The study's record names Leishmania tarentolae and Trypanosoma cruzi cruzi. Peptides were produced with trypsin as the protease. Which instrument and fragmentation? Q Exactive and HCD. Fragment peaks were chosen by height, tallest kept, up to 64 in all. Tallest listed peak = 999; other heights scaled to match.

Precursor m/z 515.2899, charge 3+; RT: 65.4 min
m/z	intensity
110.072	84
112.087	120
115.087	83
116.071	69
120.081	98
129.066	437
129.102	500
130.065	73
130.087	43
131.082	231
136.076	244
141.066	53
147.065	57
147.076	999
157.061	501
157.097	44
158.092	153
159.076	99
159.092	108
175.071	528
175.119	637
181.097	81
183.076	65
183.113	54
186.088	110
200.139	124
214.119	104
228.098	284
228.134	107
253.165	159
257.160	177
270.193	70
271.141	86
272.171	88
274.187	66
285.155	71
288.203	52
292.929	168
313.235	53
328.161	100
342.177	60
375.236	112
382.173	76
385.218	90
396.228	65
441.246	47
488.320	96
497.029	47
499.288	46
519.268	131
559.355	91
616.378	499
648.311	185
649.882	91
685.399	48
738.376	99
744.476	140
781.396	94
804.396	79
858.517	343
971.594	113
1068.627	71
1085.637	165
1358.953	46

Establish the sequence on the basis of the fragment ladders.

A neutral mass of 1542.848 Da follows from the precursor at m/z 515.2899 with charge 3+.

The y-ion series, read from the C-terminus, with a start of 19.018 (water plus a proton):
y1 175.119: +156.101 = R
y2 274.187: +99.068 = V
y3 375.236: +101.049 = T
y4 488.320: +113.084 = L/I
y5 559.355: +71.035 = A
y6 616.378: +57.023 = G
y7 744.476: +128.098 = K
y8 858.517: +114.041 = N
y9 971.594: +113.077 = L/I
y10 1085.637: +114.043 = N
Subtract the last y ion from the whole peptide (MH+): 458.22 = an open gap

What the steps support is [458.22 Da]NLNKGALTVR; they leave the rest open. Any L could be I.

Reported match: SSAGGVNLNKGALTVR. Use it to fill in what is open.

458.22: SSAGGV, 458.213 by calculation
Total: 1542.848 Da calculated, 1542.848 Da from the precursor.

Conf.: 0.99
Ion assignments:
* 112.087 = imm. R-17
* 129.066 = internal AG
* 129.102 = internal GV-28
* 131.082 = internal SA-28
* 141.066 = internal SA-18
* 147.076 = a2
* 157.061 = b2-18
* 157.097 = internal GV
* 158.092 = y1-17
* 159.076 = internal SA
* 175.071 = b2
* 175.119 = y1
* 186.088 = internal AGG
* 200.139 = internal NL-28
* 214.119 = internal VN
* 228.098 = b3-18
* 228.134 = internal NL
* 257.160 = y2-17
* 271.141 = internal GVN
* 274.187 = y2
* 285.155 = internal AGGV
* 328.161 = internal GGVN
* 342.177 = internal NLN
* 375.236 = y3
* 441.246 = internal VNLN
* 488.320 = y4
* 559.355 = y5
* 616.378 = y6
* 649.882 = y13^2+
* 685.399 = y14^2+
* 744.476 = y7
* 858.517 = y8
* 971.594 = y9
* 1068.627 = y10-17
* 1085.637 = y10
Apparently also in the isolation window: LRDAERGVESWAR, 3+, precursor 515.60. Ions: b2 270.193, b3 385.218, y4 519.268, y5 648.311, y7 804.396